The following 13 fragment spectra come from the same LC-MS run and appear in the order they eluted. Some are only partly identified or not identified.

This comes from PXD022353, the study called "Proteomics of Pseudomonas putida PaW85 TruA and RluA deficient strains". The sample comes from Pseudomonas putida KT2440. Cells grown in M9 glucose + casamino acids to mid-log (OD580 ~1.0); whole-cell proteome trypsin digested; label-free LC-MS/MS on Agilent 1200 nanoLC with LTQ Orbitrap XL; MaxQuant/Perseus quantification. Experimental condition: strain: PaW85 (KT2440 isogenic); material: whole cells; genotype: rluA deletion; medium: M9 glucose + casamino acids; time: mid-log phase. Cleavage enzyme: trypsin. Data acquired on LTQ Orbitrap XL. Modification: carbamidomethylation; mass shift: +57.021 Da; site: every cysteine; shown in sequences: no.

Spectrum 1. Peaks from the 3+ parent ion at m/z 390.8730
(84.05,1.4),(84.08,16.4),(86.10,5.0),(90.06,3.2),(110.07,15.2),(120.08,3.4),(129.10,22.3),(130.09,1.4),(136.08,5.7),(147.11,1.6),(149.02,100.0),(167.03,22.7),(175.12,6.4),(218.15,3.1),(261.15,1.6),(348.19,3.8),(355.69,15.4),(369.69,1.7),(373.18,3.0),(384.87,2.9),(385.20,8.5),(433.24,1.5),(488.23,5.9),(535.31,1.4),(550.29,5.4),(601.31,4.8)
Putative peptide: AMRELHSQKA, firm
Annotated peaks:
E-H2O immonium	84.05
K-NH3 immonium	84.08
L/I immonium	86.10
y1	90.06
H immonium	110.07
y2	218.15
b6++	369.69
parent-H2O+++	384.87
parent-NH3+++	385.20
y4	433.24
b4	488.23
y9++	550.29
b5	601.31

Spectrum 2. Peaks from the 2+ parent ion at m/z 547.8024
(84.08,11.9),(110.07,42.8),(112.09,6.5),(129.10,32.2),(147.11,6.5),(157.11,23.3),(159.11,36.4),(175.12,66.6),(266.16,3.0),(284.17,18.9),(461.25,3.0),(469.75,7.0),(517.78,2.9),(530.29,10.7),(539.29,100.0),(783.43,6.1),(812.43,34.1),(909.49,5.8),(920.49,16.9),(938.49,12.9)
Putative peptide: RHYVNLHR, good
Annotated peaks:
H immonium	110.07
R-NH3 immonium	112.09
y1-H2O	157.11
y1	175.12
y7++	469.75
parent-NH3++	539.29
b6	783.43
b7	920.49
y7	938.49

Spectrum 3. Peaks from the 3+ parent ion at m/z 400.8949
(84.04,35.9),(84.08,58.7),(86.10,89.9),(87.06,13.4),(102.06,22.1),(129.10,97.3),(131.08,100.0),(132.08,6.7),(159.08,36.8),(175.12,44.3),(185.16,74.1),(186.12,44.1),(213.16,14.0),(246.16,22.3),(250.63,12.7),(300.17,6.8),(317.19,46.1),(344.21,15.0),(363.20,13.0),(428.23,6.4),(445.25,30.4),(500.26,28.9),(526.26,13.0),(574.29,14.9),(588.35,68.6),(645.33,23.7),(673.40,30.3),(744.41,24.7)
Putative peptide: SAGKIVAEQAAR, tentative / SAGKLVAEQAAR, tentative
The sequence fits with Ile and with Leu.
Annotated peaks, assuming the first:
E-H2O immonium	84.04
K-NH3 immonium	84.08
L/I immonium	86.10
E immonium	102.06
a2	131.08
b2	159.08
y1	175.12
int(IV-CO)	185.16
int(GK)	186.12
int(IV)	213.16
y2	246.16
y3-NH3	300.17
y3	317.19
y4-NH3	428.23
y4	445.25
y5	574.29
y6	645.33
y7	744.41

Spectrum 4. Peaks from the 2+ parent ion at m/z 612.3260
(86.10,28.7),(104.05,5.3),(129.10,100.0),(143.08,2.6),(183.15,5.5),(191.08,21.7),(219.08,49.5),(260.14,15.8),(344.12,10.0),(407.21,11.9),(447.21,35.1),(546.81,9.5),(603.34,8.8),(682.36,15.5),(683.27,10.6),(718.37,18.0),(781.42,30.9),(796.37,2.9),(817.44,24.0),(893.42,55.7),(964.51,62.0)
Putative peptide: MKFVDEVSIR, firm
Annotated peaks:
L/I immonium	86.10
M immonium	104.05
b2	260.14
b3	407.21
y9++	546.81
y5	603.34
y6	718.37
y7	817.44
y8	964.51

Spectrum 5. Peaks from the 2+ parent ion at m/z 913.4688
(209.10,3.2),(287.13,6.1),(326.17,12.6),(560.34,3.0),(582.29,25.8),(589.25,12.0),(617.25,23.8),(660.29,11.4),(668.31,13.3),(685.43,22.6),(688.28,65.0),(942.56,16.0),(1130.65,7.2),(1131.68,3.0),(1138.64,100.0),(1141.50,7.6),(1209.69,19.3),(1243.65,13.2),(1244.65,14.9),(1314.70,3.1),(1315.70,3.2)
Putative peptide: TFCAHAPGAVEPLGSAIK, tentative
Annotated peaks:
int(AH)	209.10
int(VEP)	326.17
a5	589.25
b5	617.25
a6	660.29
y7	685.43
b6	688.28
y12	1138.64
b11	1141.50
y13	1209.69

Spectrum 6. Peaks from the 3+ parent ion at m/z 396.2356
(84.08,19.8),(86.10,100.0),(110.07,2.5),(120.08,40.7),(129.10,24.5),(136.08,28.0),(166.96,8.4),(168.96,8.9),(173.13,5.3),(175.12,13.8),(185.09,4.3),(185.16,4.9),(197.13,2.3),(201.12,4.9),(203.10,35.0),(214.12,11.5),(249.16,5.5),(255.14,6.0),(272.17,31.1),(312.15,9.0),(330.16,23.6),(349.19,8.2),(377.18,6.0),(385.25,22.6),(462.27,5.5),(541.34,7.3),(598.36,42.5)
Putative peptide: GGVYIVGGVIPR, firm
Annotated peaks:
L/I immonium	86.10
Y immonium	136.08
y1	175.12
b3	214.12
y2-NH3	255.14
y2	272.17
a4	349.19
b4	377.18
y3	385.25
y5	541.34
y6	598.36

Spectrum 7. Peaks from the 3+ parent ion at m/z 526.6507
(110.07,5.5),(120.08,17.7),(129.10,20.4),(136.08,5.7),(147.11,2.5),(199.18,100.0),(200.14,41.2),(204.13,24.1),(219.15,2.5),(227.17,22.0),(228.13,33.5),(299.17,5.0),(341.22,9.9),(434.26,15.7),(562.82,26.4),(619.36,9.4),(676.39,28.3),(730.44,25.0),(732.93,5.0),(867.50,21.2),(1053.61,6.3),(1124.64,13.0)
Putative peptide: IINIASVHGLVGSIGK, firm
Annotated peaks:
H immonium	110.07
y1-H2O	129.10
y1	147.11
a2	199.18
int(IN-CO)	200.14
y2	204.13
b2	227.17
int(IN)	228.13
int(NIA)	299.17
b3	341.22
y9++	434.26
y12++	562.82
y13++	619.36
y14++	676.39
y8	730.44
y15++	732.93
y9	867.50
y11	1053.61
y12	1124.64

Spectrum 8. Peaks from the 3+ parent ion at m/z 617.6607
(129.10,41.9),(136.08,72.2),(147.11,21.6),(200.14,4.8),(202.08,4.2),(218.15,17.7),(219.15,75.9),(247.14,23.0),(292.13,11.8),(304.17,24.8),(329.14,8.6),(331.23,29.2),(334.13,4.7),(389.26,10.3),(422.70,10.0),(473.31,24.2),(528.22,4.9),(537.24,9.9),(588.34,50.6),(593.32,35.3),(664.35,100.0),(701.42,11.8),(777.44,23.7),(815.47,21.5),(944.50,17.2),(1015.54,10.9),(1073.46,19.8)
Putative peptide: FVGLYQQAENLDAAALK, firm
Annotated peaks:
y1-H2O	129.10
Y immonium	136.08
y1	147.11
a2	219.15
b2	247.14
int(YQ)	292.13
b3	304.17
int(QAE)	329.14
y3	331.23
y5	473.31
y6	588.34
y7	701.42
y8	815.47
y9	944.50
y10	1015.54

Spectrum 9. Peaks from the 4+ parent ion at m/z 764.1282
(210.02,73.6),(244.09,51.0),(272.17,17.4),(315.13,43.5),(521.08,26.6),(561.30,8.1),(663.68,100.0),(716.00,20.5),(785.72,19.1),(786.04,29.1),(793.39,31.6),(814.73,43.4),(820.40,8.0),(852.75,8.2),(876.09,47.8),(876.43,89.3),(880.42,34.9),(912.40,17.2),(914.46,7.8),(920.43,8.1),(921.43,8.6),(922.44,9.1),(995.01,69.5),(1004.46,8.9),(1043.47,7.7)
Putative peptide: GADALAISPIHALSAIDQEHYSPYSPSSR, good
Annotated peaks:
b3	244.09
b4	315.13
y21+++	785.72
y7	793.39
y22+++	814.73
y24+++	876.09
y24+++ isotope	876.43
y8	880.42
y16++	912.40
y18++	1004.46
y9	1043.47

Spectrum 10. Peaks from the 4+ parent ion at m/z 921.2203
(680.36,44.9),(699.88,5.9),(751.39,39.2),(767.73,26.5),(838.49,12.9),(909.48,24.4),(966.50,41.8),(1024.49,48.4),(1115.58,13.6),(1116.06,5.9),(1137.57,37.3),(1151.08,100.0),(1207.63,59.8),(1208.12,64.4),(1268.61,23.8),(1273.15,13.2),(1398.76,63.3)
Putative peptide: GMRPLAVLPDNITTDHLSPSNAIMLDSAAGEYLAK, good
Annotated peaks:
y6	680.36
y7	751.39
b22+++	767.73
b8	838.49
y9	909.48
b18++	966.50
y10	1024.49
b21++	1115.58
y11	1137.57
b22++	1151.08
b23++	1207.63
y12	1268.61
b24++	1273.15

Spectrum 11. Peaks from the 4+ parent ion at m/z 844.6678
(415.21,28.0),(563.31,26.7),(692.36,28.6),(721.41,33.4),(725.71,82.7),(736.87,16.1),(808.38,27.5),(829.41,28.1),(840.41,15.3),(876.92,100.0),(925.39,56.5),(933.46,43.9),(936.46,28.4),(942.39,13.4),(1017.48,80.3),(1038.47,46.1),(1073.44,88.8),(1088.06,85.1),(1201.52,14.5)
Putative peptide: GFLDHGDEAMKPLVLHDIAEAVGMHESTISR, good
Annotated peaks:
y7++	415.21
y5	563.31
y6	692.36
y20+++	725.71
y15++	808.38
y7	829.41
parent-NH3++++	840.41
y16++	876.92
y17++	933.46
b9	942.39
y9	1017.48
b10	1073.44
y20++	1088.06
b11	1201.52

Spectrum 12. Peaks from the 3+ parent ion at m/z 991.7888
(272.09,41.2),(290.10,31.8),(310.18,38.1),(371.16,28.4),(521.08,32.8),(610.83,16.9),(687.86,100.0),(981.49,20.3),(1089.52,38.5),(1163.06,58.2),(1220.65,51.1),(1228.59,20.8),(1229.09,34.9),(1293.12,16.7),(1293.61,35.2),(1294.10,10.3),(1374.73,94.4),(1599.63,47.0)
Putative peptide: SDSVEMFTDGACKGNPGPGGWGVLMIYK, good
Annotated peaks:
b3-H2O	272.09
b3	290.10
y2	310.18
b4-H2O	371.16
y11++	610.83
y13++	687.86
y19++	981.49
y21++	1089.52
y22++	1163.06
y11	1220.65
y23++	1228.59
y23++ isotope	1229.09
y24++	1293.12
y24++ isotope	1293.61
y13	1374.73
b15	1599.63

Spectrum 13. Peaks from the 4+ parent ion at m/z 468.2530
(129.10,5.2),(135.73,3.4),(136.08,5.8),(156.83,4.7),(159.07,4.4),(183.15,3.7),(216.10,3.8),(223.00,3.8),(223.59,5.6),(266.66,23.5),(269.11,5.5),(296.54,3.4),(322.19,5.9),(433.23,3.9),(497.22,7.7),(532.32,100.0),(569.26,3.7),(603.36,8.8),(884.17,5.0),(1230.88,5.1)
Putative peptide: MHLDLSELSQLAPIFR, good
Annotated peaks:
int(SQ)	216.10
y4++	266.66
b2	269.11
y2	322.19
b4	497.22
y4	532.32
b10-NH3++	569.26
y5	603.36